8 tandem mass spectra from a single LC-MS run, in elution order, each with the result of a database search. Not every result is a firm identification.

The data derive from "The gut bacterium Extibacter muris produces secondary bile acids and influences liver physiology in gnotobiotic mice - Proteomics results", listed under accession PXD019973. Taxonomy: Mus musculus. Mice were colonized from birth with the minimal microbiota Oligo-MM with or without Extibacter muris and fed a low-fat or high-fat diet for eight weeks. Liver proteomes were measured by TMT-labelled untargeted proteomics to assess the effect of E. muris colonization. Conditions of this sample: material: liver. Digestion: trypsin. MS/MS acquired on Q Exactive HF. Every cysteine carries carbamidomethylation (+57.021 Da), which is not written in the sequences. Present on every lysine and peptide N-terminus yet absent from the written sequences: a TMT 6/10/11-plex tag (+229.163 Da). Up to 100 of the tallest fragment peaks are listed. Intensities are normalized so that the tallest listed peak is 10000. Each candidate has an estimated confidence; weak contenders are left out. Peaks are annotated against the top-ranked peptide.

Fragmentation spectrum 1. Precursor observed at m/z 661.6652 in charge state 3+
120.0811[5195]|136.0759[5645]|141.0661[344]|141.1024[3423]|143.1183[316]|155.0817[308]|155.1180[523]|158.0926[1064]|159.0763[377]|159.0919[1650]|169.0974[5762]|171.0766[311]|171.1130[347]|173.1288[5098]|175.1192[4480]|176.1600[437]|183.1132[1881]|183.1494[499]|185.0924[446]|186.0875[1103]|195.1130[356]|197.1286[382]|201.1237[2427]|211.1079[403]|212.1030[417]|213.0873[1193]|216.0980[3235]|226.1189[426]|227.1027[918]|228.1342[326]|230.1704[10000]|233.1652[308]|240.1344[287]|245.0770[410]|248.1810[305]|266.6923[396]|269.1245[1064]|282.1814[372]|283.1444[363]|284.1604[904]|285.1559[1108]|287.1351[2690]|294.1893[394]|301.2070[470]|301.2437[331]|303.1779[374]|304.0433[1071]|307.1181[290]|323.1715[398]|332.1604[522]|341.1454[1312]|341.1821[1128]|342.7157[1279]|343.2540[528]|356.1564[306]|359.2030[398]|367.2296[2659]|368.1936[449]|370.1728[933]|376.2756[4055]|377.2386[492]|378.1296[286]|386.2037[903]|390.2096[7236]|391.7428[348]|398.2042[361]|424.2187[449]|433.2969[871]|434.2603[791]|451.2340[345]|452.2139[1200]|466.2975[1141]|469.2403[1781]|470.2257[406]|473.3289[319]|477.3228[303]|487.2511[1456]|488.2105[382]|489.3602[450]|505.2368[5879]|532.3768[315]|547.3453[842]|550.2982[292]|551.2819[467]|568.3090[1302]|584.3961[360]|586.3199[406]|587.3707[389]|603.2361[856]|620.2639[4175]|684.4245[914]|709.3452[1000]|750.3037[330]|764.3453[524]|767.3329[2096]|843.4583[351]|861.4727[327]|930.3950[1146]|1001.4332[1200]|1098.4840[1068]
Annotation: none made
What it could be: unidentified
Observed mass: 1981.974 Da

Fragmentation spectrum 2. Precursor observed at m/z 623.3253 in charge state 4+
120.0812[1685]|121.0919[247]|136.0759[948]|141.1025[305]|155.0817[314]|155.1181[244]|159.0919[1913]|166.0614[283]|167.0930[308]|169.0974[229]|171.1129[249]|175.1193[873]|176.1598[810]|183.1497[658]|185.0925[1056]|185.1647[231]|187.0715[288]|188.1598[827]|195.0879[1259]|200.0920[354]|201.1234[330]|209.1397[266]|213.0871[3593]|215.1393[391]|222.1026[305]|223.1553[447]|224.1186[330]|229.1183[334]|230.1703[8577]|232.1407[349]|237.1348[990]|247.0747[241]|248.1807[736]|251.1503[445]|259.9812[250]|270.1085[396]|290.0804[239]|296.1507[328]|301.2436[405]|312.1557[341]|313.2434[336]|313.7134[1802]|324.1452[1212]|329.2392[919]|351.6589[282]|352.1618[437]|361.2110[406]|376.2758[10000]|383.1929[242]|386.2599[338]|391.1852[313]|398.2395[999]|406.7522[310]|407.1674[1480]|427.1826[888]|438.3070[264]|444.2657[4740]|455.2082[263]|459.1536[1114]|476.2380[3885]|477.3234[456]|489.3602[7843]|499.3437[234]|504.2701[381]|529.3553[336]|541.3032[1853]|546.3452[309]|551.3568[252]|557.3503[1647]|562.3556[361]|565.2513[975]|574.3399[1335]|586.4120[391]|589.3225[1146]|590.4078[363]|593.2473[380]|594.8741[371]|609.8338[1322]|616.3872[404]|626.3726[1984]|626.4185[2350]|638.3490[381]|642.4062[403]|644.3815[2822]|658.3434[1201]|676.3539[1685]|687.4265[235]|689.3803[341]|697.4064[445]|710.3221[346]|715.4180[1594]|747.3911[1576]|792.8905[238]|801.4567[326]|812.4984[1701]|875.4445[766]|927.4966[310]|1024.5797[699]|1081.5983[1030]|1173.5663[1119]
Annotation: 141.1025 = int AP-CO | 155.0817 = int GP | 159.0919 = Imm-W | 167.0930 = int HG-CO | 169.0974 = int AP | 185.0925 = int PD-CO | 195.0879 = int HG | 201.1234 = int IS | 209.1397 = int VH-CO | 213.0871 = int PD | 223.1553 = int HL-CO | 229.1183 = int DI | 230.1703 = tag ion | 237.1348 = int VH | 247.0747 = int DM | 251.1503 = int HL | 270.1085 = int GPD | 296.1507 = int WH-CO | 301.2436 = a1 | 313.7134 = y3++ | 324.1452 = int WH | 329.2392 = b1 | 352.1618 = int DVH | 376.2758 = y1 | 398.2395 = y4-NH3++ | 406.7522 = y4++ | 407.1674 = int HGPD | 444.2657 = b2 | 459.1536 = int PDMD | 489.3602 = y2 | 529.3553 = a3 | 541.3032 = y7++ | 557.3503 = b3 | 609.8338 = y8++ | 616.3872 = a4 | 626.3726 = b4-H2O | 626.4185 = y3 | 644.3815 = b4 | 687.4265 = a5 | 697.4064 = b5-H2O | 715.4180 = b5 | 812.4984 = y4 | 927.4966 = b7 | 1024.5797 = y6 | 1081.5983 = y7 | 1173.5663 = b9
What it could be:
* VDISAPDMDVHGPDWHLK	very high
Calculated mass: 2489.2779 Da
Cleavages seen: 14 of 17
Observed mass: 2489.272 Da

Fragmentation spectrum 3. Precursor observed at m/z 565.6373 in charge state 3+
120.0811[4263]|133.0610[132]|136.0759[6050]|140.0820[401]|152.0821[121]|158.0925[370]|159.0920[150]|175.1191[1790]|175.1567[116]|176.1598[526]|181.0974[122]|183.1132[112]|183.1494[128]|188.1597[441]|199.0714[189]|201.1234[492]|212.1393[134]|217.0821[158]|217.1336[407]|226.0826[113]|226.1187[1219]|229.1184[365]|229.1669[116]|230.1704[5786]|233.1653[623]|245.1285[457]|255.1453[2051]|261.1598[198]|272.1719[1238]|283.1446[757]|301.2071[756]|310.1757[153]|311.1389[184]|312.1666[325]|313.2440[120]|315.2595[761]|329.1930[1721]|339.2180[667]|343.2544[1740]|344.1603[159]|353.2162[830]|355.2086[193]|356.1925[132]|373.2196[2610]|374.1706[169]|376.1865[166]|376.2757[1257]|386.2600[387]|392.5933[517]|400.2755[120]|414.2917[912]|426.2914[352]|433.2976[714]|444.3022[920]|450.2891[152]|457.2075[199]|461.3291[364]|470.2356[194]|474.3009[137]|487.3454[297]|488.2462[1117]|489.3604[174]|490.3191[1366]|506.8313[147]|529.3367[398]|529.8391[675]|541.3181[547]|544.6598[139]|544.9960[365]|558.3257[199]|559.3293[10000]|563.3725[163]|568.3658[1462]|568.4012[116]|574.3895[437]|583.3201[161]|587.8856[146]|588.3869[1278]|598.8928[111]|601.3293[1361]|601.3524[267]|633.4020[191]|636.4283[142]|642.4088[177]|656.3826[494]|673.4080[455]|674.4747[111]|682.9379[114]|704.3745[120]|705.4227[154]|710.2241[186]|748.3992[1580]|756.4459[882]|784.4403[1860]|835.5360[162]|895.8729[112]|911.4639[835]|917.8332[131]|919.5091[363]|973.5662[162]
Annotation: 120.0811 = Imm-F | 136.0759 = Imm-Y | 158.0925 = y1-NH3 | 175.1191 = y1 | 199.0714 = int TD-H2O | 201.1234 = int LD-CO | 217.0821 = int TD | 226.1187 = int PQ | 229.1184 = int LD | 230.1704 = tag ion | 233.1653 = int FL-CO | 255.1453 = y2-NH3 | 261.1598 = int FL | 272.1719 = y2 | 283.1446 = int YF-CO | 311.1389 = int YF | 315.2595 = a1 | 343.2544 = b1 | 355.2086 = y3-H2O | 356.1925 = y3-NH3 | 373.2196 = y3 | 376.1865 = int FLD | 426.2914 = b2-H2O | 444.3022 = b2 | 470.2356 = y4-H2O | 488.2462 = y4 | 541.3181 = b3-H2O | 559.3293 = b3 | 583.3201 = y5-H2O | 601.3293 = y5 | 656.3826 = b4 | 748.3992 = y6 | 756.4459 = a5 | 784.4403 = b5 | 911.4639 = y7
What it could be:
* ITDPQYFLDTPR	very high
Calculated mass: 1693.8878 Da
Cleavages seen: 11 of 11
Observed mass: 1693.890 Da

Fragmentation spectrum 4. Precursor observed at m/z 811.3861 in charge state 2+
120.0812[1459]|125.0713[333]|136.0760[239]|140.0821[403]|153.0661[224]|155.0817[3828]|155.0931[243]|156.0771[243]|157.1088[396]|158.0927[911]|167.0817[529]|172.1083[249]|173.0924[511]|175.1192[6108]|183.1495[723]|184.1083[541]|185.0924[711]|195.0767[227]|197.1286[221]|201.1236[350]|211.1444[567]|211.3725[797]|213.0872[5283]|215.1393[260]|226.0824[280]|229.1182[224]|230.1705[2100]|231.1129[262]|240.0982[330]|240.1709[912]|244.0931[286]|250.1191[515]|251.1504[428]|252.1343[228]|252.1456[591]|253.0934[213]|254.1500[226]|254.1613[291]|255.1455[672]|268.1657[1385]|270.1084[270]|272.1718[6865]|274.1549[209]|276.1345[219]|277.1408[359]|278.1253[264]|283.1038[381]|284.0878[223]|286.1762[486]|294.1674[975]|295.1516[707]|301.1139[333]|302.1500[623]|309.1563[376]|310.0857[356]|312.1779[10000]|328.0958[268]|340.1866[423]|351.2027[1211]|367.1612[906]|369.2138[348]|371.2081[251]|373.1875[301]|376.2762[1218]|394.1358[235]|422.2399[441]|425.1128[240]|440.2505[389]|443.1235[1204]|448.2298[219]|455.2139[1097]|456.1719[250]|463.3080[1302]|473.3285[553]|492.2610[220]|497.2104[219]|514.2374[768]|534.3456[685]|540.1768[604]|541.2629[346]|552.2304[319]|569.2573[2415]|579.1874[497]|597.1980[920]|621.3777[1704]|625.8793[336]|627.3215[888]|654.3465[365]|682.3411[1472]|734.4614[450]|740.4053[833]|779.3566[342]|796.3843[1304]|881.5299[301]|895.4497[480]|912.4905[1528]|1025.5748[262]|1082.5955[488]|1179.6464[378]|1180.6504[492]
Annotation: none made
What it could be: no confident match
Observed mass: 1620.758 Da

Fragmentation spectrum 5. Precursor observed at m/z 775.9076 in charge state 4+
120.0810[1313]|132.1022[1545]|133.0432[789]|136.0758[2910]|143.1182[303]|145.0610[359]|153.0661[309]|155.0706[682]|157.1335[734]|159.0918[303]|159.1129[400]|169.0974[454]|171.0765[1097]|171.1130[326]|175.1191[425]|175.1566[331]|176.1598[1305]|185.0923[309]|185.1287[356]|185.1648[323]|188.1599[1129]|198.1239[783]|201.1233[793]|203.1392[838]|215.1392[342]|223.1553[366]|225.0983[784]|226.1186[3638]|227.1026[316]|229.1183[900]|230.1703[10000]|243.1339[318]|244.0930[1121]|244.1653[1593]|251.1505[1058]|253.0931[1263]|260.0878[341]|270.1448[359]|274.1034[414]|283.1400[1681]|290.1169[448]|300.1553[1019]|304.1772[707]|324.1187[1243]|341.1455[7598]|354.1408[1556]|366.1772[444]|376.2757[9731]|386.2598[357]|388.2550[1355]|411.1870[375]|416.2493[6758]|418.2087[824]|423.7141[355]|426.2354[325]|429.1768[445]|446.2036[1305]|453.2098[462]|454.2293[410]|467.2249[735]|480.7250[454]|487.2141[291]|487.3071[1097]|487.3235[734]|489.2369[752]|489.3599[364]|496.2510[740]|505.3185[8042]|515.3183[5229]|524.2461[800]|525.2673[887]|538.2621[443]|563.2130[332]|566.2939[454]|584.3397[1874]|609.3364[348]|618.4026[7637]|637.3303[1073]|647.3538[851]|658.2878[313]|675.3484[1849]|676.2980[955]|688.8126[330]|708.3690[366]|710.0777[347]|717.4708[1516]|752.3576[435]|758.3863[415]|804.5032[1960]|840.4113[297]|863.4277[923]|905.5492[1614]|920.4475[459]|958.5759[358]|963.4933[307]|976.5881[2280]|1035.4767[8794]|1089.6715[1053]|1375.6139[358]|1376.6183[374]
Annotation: 133.0432 = Imm-C(cam) | 143.1182 = int AV-CO | 145.0610 = int SG | 157.1335 = int LA-CO | 159.0918 = Imm-W | 171.1130 = int AV | 185.1287 = int LA | 198.1239 = int PQ-CO | 201.1233 = int VT | 215.1392 = int LE-CO | 223.1553 = int HL-CO | 225.0983 = int DH-CO | 226.1186 = int PQ | 229.1183 = int DL | 230.1703 = tag ion | 243.1339 = int LE | 244.0930 = int QD | 251.1505 = int HL | 253.0931 = int DH | 260.0878 = int SGD | 300.1553 = int DLA | 341.1455 = int DPQ | 354.1408 = int TDH | 366.1772 = int DHL | 376.2757 = y1 | 388.2550 = a1 | 416.2493 = b1 | 453.2098 = int VTDH | 454.2293 = int PQDL | 467.2249 = int TDHL | 487.3071 = y2-H2O | 487.3235 = a2 | 505.3185 = y2 | 515.3183 = b2 | 525.2673 = int PQDLA | 618.4026 = y3 | 647.3538 = a3 | 675.3484 = b3 | 717.4708 = y4 | 758.3863 = b4-H2O | 804.5032 = y5 | 863.4277 = b5 | 905.5492 = y6 | 920.4475 = b6 | 958.5759 = y7-H2O | 976.5881 = y7 | 1035.4767 = b7 | 1089.6715 = y8 | 1375.6139 = b10 | 1376.6183 = b10 M+1
What it could be:
* WVCTSGDPQDLAVTDHLATSVLEK	very high
Calculated mass: 3099.5952 Da
Cleavages seen: 15 of 23
Observed mass: 3099.601 Da

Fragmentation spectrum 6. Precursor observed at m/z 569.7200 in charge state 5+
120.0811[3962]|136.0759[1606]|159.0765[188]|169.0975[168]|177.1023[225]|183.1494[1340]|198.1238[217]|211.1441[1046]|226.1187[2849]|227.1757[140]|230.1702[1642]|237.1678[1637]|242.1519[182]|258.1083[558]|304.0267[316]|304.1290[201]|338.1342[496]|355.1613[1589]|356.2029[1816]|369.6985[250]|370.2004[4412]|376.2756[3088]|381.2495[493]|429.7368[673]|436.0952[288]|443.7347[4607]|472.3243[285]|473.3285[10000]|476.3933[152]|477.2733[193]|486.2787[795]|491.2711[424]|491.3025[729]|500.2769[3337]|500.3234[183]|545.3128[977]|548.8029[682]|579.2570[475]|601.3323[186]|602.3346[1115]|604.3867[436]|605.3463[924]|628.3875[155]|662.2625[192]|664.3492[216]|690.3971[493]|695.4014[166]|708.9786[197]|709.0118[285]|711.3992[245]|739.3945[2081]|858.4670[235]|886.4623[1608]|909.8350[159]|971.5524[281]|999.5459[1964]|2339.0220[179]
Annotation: 120.0811 = Imm-F | 136.0759 = Imm-Y | 159.0765 = int GT | 169.0975 = int AP | 183.1494 = int IP-CO | 198.1238 = int PQ-CO | 211.1441 = int IP | 226.1187 = int PQ | 227.1757 = int IL | 230.1702 = tag ion | 237.1678 = y2++ | 258.1083 = int QE | 355.1613 = int PQE | 370.2004 = b5++ | 376.2756 = y1 | 381.2495 = int PILG | 443.7347 = b6++ | 473.3285 = y2 | 491.2711 = b7-H2O++ | 500.2769 = b7++ | 545.3128 = b3 | 548.8029 = b8++ | 602.3346 = b4 | 605.3463 = b9++ | 690.3971 = b11++ | 711.3992 = a5 | 739.3945 = b5 | 858.4670 = a6 | 886.4623 = b6 | 971.5524 = y16-NH3++ | 999.5459 = b7
What it could be:
* LSDGHFIPILGFGTYAPQEVPK	high
Calculated mass: 2843.5627 Da
Cleavages seen: 10 of 21
Observed mass: 2843.564 Da

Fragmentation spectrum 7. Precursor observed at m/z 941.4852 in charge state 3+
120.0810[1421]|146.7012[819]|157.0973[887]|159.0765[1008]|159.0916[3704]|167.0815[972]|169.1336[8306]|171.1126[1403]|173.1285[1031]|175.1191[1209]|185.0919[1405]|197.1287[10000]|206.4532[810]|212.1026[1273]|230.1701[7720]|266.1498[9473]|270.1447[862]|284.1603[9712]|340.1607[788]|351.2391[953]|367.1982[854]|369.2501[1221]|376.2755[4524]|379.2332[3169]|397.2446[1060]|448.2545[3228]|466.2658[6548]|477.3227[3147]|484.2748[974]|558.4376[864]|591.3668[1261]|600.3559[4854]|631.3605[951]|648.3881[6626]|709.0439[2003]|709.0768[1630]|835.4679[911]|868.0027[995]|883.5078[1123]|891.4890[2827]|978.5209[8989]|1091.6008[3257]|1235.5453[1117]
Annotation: none made
What it could be: none found
Observed mass: 2821.434 Da

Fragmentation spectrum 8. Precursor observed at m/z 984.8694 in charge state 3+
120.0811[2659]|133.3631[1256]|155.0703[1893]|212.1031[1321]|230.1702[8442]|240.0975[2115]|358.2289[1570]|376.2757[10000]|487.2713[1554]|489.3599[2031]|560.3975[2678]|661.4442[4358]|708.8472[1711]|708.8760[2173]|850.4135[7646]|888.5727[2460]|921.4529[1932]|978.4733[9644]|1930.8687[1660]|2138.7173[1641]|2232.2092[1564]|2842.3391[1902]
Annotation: none made
What it could be: not identified
Observed mass: 2951.586 Da